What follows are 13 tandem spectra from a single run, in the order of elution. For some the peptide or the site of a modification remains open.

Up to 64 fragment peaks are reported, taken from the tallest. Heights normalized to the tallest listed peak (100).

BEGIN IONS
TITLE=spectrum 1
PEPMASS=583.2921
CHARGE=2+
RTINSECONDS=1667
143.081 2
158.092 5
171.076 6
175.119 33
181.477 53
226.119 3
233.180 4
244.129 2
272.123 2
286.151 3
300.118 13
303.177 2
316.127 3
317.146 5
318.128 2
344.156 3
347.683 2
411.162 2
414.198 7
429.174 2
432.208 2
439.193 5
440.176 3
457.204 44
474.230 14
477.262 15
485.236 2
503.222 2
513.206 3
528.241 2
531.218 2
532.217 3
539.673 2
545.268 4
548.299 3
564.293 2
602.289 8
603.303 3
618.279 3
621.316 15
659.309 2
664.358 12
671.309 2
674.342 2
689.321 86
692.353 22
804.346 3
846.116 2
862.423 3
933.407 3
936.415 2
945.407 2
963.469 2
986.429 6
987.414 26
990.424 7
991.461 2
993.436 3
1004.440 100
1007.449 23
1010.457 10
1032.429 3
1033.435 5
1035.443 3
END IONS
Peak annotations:
175.12  y1
474.23  y4
545.27  y5
602.29  y6
689.32  y7
804.35  y8
477.26  b2
564.29  b3
621.32  b4
692.35  b5
862.42  b7
991.46  b8
158.09  y1-NH3
286.15  y2-H2O
344.16  y3-NH3
457.20  y4-NH3
528.24  y5-NH3
671.31  y7-H2O
603.30  b4-H2O
674.34  b5-H2O
664.36  a5
963.47  a8
143.08  internal P(+15.99)G-CO
171.08  internal P(+15.99)G
300.12  internal P(+15.99)GE
Sequences that fit:
* (+304.21)-GDSGAP(+15.99)GER [0.75]
* none of these [0.25]
Precursor neutral mass: 1164.570 Da

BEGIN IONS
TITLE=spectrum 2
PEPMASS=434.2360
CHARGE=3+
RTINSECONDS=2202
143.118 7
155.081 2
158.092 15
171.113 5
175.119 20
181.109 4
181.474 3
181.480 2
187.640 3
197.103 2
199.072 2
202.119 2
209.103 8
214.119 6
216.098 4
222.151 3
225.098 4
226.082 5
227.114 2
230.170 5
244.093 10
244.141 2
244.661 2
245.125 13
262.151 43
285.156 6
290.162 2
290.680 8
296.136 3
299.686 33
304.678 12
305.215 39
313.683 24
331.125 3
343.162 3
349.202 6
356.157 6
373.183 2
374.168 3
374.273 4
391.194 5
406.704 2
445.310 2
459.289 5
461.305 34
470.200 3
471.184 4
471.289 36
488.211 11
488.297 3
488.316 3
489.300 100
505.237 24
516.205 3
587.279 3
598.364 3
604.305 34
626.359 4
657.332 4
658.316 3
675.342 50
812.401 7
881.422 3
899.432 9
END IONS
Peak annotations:
175.12  y1
262.15  y2
391.19  y3
505.24  y4
604.31  y5
675.34  y6
812.40  y7
406.70  y7^2
899.43  y8
489.30  b2
626.36  b3
313.68  b3^2
349.20  b4^2
158.09  y1-NH3
244.14  y2-H2O
245.13  y2-NH3
373.18  y3-H2O
374.17  y3-NH3
488.21  y4-NH3
587.28  y5-NH3
657.33  y6-H2O
658.32  y6-NH3
881.42  y8-H2O
471.29  b2-H2O
304.68  b3-H2O^2
374.27  a1
461.31  a2
598.36  a3
143.12  internal AV-CO
171.11  internal AV
181.11  internal HA-CO
197.10  internal SH-CO
209.10  internal HA
214.12  internal VN
216.10  internal NE-CO
225.10  internal SH
226.08  internal NE-H2O
244.09  internal NE
285.16  internal AVN
296.14  internal SHA
331.13  internal NES
343.16  internal VNE
305.22  cleaved tag
Sequences that fit:
* (+304.21)-PSHAVNESR [0.99]
Calculated mass: 1299.6856 Da
Precursor error: +0.4 ppm
Explained intensity: 85%
Precursor neutral mass: 1299.686 Da

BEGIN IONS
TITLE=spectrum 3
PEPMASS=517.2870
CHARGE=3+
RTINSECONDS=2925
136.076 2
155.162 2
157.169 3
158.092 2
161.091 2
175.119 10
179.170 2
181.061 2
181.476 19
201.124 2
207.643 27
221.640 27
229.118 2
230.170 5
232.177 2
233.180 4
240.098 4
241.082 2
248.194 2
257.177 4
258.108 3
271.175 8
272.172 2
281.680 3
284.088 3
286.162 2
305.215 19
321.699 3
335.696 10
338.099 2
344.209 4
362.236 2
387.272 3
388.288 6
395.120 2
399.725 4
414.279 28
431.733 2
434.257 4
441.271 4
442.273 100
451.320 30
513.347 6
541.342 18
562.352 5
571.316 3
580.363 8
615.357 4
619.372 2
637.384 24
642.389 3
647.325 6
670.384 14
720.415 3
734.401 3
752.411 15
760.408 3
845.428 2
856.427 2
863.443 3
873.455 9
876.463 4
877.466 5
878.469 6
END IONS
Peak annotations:
451.32  y1
580.36  y2
637.38  y3
752.41  y4
442.27  b1
221.64  b1^2
541.34  b2
271.18  b2^2
670.38  b3
335.70  b3^2
399.73  b4^2
562.35  y2-H2O
281.68  y2-H2O^2
619.37  y3-H2O
734.40  y4-H2O
863.44  y5-NH3
431.73  y5-H2O^2
414.28  a1
513.35  a2
642.39  a3
201.12  internal VE-CO
229.12  internal VE
240.10  internal EQ-H2O
258.11  internal EQ
305.22  cleaved tag
Sequences that fit:
* (+304.21)-HVEQN(+0.98)GEK(+304.21) [0.99]
Calculated mass: 1548.8393 Da
Precursor error: -0.1 ppm
Explained intensity: 67%
Precursor neutral mass: 1548.839 Da

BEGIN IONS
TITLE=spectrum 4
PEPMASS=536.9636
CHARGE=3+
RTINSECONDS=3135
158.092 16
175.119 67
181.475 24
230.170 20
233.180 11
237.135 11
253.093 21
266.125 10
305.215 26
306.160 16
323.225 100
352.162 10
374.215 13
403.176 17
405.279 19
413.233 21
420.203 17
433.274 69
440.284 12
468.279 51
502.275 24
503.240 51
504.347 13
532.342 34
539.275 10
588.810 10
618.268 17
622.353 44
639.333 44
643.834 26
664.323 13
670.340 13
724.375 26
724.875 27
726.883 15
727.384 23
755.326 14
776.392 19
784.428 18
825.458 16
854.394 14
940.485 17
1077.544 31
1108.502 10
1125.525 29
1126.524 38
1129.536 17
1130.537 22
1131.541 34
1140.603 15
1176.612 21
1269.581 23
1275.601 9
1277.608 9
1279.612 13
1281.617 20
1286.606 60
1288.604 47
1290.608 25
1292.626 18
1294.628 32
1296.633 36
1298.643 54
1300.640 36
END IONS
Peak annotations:
175.12  y1
374.22  y3
502.28  y4
639.33  y5
776.39  y6
1140.60  y10
468.28  b1
622.35  b3
158.09  y1-NH3
440.28  a1
305.22  cleaved tag
Sequences that fit:
* (+304.21)-YPGPLHHQAQR as its M+1 isotope [0.99]
Calculated mass: 1606.8653 Da
Explained intensity: 20%
Precursor neutral mass: 1607.869 Da (M+1 peak)

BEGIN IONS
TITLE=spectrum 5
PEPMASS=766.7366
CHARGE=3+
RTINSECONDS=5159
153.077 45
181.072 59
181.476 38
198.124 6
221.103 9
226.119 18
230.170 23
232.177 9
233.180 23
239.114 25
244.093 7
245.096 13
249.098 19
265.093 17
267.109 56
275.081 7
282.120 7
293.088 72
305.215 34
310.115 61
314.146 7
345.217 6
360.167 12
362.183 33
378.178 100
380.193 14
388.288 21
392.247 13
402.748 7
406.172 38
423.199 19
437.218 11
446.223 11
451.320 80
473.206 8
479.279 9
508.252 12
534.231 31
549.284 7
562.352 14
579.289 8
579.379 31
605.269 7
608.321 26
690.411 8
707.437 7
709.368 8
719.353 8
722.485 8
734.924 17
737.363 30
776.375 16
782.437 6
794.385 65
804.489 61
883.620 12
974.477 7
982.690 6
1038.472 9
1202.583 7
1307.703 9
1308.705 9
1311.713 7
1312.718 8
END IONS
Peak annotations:
451.32  y1
579.38  y2
707.44  y3
804.49  y4
402.75  y4^2
392.25  b1
479.28  b2
608.32  b3
737.36  b4
794.39  b5
1038.47  b7
562.35  y2-NH3
690.41  y3-NH3
719.35  b4-H2O
776.38  b5-H2O
974.48  b7-CH4SO
1202.58  b9-CH4SO
709.37  a4
473.21  internal PM(+15.99)LD
305.22  cleaved tag
Sequences that fit:
* (+304.21)-SSEEGPM(+15.99)LDQVPQQK(+304.21) as its M+1 isotope [0.98]
Calculated mass: 2296.1866 Da
Explained intensity: 32%
Precursor neutral mass: 2297.188 Da (M+1 peak)

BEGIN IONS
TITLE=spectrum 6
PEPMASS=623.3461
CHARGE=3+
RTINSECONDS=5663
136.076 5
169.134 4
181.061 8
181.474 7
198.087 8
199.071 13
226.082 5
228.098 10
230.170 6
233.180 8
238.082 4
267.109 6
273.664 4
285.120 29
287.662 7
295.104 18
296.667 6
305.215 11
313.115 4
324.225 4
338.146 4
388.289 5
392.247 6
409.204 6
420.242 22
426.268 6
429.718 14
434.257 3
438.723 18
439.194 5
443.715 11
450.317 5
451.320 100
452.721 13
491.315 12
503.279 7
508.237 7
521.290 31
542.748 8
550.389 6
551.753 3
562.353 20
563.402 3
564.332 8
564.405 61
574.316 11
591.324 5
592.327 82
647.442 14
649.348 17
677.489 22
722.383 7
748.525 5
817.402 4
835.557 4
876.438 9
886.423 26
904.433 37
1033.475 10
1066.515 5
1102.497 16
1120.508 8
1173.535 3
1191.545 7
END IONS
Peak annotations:
451.32  y1
564.41  y2
677.49  y3
748.53  y4
835.56  y5
420.24  b1
521.29  b2
592.33  b3
649.35  b4
817.40  b6
904.43  b7
1033.48  b8
1120.51  b9
1191.55  b10
503.28  b2-H2O
574.32  b3-H2O
886.42  b7-H2O
1102.50  b9-H2O
1173.54  b10-H2O
392.25  a1
564.33  a3
876.44  a7
226.08  internal AGD(-18.01)
313.12  internal GD(-18.01)AS
305.22  cleaved tag
Sequences that fit:
* (+304.21)-DTAGD(-18.01)ASESALLK(+304.21) [0.80]
* (+304.21)-DTAGDAS(-18.01)ESALLK(+304.21) [0.05]
These differ only in where the modification sits.
Precursor neutral mass: 1867.016 Da

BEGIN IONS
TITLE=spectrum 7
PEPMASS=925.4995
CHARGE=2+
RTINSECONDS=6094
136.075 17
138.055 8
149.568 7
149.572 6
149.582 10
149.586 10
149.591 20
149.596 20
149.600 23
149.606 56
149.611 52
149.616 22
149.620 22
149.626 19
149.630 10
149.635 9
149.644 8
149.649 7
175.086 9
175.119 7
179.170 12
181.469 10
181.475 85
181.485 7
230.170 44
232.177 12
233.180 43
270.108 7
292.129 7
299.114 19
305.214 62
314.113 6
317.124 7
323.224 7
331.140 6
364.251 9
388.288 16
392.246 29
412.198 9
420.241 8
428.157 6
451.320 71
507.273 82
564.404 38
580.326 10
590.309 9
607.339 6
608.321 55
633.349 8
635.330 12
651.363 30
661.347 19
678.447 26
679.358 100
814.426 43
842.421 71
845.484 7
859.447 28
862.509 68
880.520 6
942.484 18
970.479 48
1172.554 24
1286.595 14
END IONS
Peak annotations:
451.32  y1
564.40  y2
678.45  y3
880.52  y4
392.25  b1
507.27  b2
608.32  b3
679.36  b4
842.42  b5
970.48  b6
1172.55  b7
1286.60  b8
862.51  y4-H2O
590.31  b3-H2O
661.35  b4-H2O
364.25  a1
580.33  a3
651.36  a4
814.43  a5
942.48  a6
292.13  internal YQ
317.12  internal W(+15.99)N
331.14  internal QW(+15.99)
136.08  immonium Y
305.21  cleaved tag
Sequences that fit:
* (+304.21)-SDTAYQW(+15.99)NLK(+304.21) [0.90]
Calculated mass: 1848.9867 Da
Precursor error: -1.2 ppm
Explained intensity: 56%
Precursor neutral mass: 1848.984 Da

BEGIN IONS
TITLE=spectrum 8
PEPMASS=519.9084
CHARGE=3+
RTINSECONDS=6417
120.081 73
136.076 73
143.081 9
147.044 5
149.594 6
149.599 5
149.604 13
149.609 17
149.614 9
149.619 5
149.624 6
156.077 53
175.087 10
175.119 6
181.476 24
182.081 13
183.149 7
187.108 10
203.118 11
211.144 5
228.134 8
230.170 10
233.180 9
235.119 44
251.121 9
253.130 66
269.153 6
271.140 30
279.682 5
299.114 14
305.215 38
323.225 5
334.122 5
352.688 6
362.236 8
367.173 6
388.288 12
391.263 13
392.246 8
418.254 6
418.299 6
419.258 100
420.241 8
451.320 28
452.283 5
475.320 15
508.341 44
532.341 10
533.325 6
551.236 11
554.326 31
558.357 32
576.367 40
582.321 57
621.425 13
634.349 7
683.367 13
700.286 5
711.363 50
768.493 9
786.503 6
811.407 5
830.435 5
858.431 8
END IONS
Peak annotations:
156.08  y1
253.13  y2
367.17  y3
700.29  y5
419.26  b1
582.32  b2
711.36  b3
858.43  b4
235.12  y2-H2O
391.26  a1
554.33  a2
683.37  a3
830.44  a4
334.12  internal M(+15.99)W
120.08  immonium F
136.08  immonium Y
305.22  cleaved tag
Sequences that fit:
* (+304.21)-NYEFM(+15.99)WNPH [0.65]
* (+304.21)-NYEFMW(+15.99)NPH [0.35]
These differ only in where the modification sits.
Precursor neutral mass: 1556.703 Da

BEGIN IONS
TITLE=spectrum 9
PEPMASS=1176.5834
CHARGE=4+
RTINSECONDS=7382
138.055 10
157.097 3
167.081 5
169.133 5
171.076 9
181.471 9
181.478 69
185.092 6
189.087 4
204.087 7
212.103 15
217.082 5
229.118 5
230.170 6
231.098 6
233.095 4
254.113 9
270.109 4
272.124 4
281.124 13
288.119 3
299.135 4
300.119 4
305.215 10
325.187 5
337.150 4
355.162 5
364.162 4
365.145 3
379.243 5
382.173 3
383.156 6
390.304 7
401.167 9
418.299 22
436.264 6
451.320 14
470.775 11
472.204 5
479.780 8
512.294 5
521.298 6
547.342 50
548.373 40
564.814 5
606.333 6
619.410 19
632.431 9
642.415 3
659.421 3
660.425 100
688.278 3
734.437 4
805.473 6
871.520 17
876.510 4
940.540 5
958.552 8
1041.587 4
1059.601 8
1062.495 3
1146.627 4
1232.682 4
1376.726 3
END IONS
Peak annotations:
451.32  y1
548.37  y2
619.41  y3
734.44  y4
805.47  y5
876.51  y6
1232.68  y9
418.30  b1
547.34  b2
660.43  b3
871.52  b5
958.55  b6
1059.60  b7
1146.63  b8
1376.73  b10
642.42  b3-H2O
940.54  b6-H2O
1041.59  b7-H2O
390.30  a1
632.43  a3
157.10  internal PS-CO
167.08  internal PS-H2O
171.08  internal ST-H2O
185.09  internal PS
189.09  internal ST
212.10  internal PN
217.08  internal SE
229.12  internal EV
231.10  internal TE
233.10  internal MT
254.11  internal PSS-H2O
270.11  internal SEA-H2O
272.12  internal PSS
281.12  internal PNS-H2O
288.12  internal SEA
299.14  internal PNS
325.19  internal LPN
355.16  internal ADAP
401.17  internal PSSE
472.20  internal PSSEA
305.22  cleaved tag
Sequences that fit:
* (+304.21)-IELPNSTSTEVEMTPSSEASEPVQN(+0.98)GNLSHNIEAADAPK(+304.21) [0.70]
* (+304.21)-IELPNSTSTEVEMTPSSEASEPVQNGN(+0.98)LSHNIEAADAPK(+304.21) [0.15]
* none of these [0.15]
Precursor neutral mass: 4702.304 Da

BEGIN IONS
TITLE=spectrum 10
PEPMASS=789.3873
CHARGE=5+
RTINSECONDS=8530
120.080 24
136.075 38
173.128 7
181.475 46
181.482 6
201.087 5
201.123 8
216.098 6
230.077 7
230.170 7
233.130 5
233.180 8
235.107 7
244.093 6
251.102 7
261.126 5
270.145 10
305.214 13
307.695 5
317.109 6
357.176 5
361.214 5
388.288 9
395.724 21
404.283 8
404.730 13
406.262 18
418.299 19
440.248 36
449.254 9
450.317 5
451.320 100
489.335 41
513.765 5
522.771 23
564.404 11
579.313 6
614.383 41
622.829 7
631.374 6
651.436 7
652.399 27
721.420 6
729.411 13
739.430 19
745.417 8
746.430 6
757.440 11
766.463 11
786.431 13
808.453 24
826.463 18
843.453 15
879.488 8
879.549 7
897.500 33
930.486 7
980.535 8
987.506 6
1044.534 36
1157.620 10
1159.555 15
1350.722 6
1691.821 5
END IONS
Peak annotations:
451.32  y1
614.38  y2
307.70  y2^2
729.41  y3
786.43  y4
843.45  y5
930.49  y6
987.51  y7
522.77  y8^2
1159.56  y9
418.30  b1
489.34  b2
652.40  b3
739.43  b4
826.46  b5
897.50  b6
1044.53  b7
1157.62  b8
513.77  y8-H2O^2
721.42  b4-H2O
808.45  b5-H2O
879.49  b6-H2O
980.54  b7-CH4SO
173.13  internal LS-CO
201.09  internal AE
201.12  internal LS
216.10  internal SQ
230.08  internal N(+0.98)GG
233.13  internal M(+15.99)L-CO
235.11  internal AY
251.10  internal YS
261.13  internal M(+15.99)L
317.11  internal N(+0.98)GGS
120.08  immonium F
136.08  immonium Y
305.21  cleaved tag
Sequences that fit:
* (+304.21)-LAYSSAM(+15.99)LSSAESSLDFSQSSSLLN(+0.98)GGSGGDYK(+304.21) as its M+1 isotope [0.90]
Calculated mass: 3940.9021 Da
Explained intensity: 67%
Precursor neutral mass: 3941.900 Da (M+1 peak)

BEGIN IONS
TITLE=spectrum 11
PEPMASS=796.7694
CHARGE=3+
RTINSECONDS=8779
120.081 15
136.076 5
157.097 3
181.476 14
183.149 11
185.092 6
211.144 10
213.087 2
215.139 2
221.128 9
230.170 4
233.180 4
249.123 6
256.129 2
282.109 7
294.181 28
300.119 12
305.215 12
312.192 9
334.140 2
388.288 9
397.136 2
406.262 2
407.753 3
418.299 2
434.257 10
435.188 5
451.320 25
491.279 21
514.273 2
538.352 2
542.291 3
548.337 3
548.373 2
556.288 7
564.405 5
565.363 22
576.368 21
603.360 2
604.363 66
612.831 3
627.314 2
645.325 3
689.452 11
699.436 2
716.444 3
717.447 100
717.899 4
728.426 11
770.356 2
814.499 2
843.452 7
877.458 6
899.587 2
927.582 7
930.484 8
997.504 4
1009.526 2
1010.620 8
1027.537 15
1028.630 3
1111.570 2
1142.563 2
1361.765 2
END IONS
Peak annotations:
451.32  y1
565.36  y2
728.43  y3
843.45  y4
930.48  y5
1027.54  y6
514.27  y6^2
1142.56  y7
434.26  b1
491.28  b2
604.36  b3
717.45  b4
814.50  b5
927.58  b6
1028.63  b7
1361.77  b10
548.34  y2-NH3
1009.53  y6-H2O
699.44  b4-H2O
1010.62  b7-H2O
406.26  a1
576.37  a3
689.45  a4
899.59  a6
157.10  internal PS-CO
183.15  internal LP-CO
185.09  internal PS
211.14  internal LP
213.09  internal DP
215.14  internal LT
221.13  internal TF-CO
249.12  internal TF
282.11  internal DPS-H2O
294.18  internal PLT-H2O
300.12  internal DPS
312.19  internal PLT
334.14  internal FAD
435.19  internal TFAD
645.33  internal PLTFAD
120.08  immonium F
136.08  immonium Y
305.22  cleaved tag
Sequences that fit:
* (+304.21)-Q(+0.98)GLLPLTFADPSDYNK(+304.21) [0.99]
Calculated mass: 2387.2870 Da
Precursor error: -0.3 ppm
Explained intensity: 85%
Precursor neutral mass: 2387.286 Da

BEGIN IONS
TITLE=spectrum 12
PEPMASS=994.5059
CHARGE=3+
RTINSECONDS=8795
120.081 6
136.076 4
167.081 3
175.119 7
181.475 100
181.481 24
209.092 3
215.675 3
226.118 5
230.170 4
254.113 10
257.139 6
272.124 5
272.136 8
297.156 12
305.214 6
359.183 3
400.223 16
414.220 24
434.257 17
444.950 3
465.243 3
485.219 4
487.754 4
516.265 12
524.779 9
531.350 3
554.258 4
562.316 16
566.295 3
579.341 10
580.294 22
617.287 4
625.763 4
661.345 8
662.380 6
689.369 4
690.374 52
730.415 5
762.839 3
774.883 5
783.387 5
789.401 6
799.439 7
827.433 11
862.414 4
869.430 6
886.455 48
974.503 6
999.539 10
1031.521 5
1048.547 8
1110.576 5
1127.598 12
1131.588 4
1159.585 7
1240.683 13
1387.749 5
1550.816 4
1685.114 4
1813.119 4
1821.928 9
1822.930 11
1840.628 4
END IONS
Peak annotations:
175.12  y1
661.35  y6
789.40  y7
886.46  y8
999.54  y9
1127.60  y10
1240.68  y11
1387.75  y12
1550.82  y13
1821.93  y16
434.26  b1
562.32  b2
690.37  b3
827.43  b4
414.22  b4^2
974.50  b5
487.75  b5^2
1031.52  b6
516.27  b6^2
1159.59  b7
580.29  b7^2
272.14  y2-NH3
869.43  y8-NH3
1110.58  y10-NH3
662.38  a3
799.44  a4
1131.59  a7
226.12  internal QP
254.11  internal PSS-H2O
272.12  internal PSS
297.16  internal PQA
485.22  internal PQAMG
120.08  immonium F
136.08  immonium Y
305.21  cleaved tag
1822.93  y16 13C
Sequences that fit:
* (+304.21)-EQQHFGQPSSYFLQLPQAMGLNR as its M+1 isotope [0.99]
Calculated mass: 2979.4986 Da
Explained intensity: 61%
Precursor neutral mass: 2980.496 Da (M+1 peak)

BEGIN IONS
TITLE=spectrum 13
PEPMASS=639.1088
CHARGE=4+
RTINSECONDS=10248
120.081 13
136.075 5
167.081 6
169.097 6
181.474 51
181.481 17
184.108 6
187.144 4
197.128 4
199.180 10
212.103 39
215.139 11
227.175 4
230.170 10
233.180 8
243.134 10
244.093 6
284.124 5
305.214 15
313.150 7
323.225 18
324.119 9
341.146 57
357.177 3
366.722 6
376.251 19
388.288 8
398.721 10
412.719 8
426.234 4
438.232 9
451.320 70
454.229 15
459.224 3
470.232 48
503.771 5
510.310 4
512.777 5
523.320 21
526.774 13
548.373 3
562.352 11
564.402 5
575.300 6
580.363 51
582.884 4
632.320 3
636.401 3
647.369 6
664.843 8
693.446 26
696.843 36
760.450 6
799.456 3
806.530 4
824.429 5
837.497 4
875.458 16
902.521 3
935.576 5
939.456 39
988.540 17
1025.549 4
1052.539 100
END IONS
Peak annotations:
451.32  y1
580.36  y2
693.45  y3
806.53  y4
935.58  y5
376.25  b1
523.32  b2
824.43  b5
939.46  b6
1052.54  b7
562.35  y2-H2O
875.46  b6-CH4SO
988.54  b7-CH4SO
341.15  internal PNE
357.18  internal NEL
454.23  internal LPNE
120.08  immonium F
305.21  cleaved tag
Sequences that fit:
* (+304.21)-AFM(+15.99)T(-18.01)ADLPNELIELLEK(+304.21) [0.80]
* (+304.21)-AFM(+15.99)TAD(-18.01)LPNELIELLEK(+304.21) [0.10]
These differ only in where the modification sits.
Precursor neutral mass: 2552.406 Da

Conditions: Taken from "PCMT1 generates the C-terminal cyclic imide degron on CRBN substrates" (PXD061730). Organisms in this study: Homo sapiens and Mus musculus. Conditions of this sample: run type: fraction series; material: hippocampus; tmt channels: wild type and Crbn knockout mice (4 each); fraction: 14. Proteolysis: trypsin. MS2 spectra: HCD, acquired on Orbitrap Eclipse.